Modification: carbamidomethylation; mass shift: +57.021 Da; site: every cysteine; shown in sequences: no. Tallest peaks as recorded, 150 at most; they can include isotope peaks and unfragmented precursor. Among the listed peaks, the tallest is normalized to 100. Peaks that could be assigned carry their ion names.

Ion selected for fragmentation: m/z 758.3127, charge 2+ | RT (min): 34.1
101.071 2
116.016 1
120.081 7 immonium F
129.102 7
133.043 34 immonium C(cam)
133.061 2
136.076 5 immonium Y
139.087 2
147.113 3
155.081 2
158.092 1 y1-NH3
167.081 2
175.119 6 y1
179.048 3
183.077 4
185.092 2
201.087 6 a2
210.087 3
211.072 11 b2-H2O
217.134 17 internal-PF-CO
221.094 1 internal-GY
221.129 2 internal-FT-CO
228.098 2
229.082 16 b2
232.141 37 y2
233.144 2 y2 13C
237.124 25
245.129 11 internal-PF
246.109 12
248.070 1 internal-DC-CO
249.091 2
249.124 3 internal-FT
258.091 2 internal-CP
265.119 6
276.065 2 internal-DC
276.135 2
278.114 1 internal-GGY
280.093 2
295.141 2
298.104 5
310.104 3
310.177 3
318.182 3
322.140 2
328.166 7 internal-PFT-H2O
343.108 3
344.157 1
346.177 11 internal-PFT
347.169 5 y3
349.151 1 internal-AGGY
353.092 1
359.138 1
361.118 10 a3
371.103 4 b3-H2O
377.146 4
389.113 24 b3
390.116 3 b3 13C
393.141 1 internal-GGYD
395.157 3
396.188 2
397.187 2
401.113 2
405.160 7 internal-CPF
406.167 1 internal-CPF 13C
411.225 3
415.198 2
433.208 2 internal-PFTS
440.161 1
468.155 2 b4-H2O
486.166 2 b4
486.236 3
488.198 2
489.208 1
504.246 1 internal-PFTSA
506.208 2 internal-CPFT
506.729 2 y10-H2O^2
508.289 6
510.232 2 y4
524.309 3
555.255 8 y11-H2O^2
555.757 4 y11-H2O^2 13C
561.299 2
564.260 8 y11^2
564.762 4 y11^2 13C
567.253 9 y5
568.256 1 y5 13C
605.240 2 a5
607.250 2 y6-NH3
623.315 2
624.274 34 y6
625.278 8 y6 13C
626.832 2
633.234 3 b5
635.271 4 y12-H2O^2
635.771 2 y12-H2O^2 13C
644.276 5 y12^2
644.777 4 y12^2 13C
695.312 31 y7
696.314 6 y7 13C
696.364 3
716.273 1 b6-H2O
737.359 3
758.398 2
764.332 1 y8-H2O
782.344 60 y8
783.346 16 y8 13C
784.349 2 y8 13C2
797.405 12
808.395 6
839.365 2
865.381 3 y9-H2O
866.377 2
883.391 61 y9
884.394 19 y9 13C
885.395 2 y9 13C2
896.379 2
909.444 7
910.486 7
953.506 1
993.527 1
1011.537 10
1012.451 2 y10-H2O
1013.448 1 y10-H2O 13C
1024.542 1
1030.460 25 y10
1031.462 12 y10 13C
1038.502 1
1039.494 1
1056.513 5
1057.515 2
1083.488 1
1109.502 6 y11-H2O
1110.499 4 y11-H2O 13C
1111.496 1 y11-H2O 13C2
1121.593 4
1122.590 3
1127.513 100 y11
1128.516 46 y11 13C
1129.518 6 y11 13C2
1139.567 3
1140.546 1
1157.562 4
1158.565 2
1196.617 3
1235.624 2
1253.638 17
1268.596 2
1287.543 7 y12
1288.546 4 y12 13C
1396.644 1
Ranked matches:
1) [Acetyl]-ADCPFTSAGGYDGR (leaning, 75%)
2) something unlisted (doubtful, 25%)
Neutral mass: 1514.611 Da

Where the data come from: Sample species: Prevotella intermedia ATCC 25611 = DSM 20706. Sample details: strain: ATCC 25611. Digested with trypsin. Acquisition instrument: Orbitrap Fusion Lumos.